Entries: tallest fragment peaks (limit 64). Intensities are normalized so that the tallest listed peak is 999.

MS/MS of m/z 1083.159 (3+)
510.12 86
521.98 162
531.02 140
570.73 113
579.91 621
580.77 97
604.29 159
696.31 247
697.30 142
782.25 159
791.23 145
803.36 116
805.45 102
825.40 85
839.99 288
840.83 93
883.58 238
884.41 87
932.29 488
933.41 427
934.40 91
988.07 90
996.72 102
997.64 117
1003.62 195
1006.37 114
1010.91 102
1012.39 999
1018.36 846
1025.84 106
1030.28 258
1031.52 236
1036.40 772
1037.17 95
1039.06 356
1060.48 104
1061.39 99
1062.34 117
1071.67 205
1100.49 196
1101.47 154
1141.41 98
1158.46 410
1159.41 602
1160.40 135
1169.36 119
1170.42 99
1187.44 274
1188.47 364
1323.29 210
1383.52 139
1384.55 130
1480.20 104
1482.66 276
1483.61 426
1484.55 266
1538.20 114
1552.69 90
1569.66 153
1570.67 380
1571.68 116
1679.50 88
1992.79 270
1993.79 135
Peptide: unknown
Precursor neutral mass: 3246.455 Da

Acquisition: Taxon: Homo sapiens. The sample: material: liver biopsy; clinical group: chronic hepatitis C virus infection; treatment: before and after direct-acting antiviral therapy mixed in TMT plex. Tandem mass spectra were obtained on Orbitrap Fusion. Expect fragment mass errors of up to 0.5 m/z.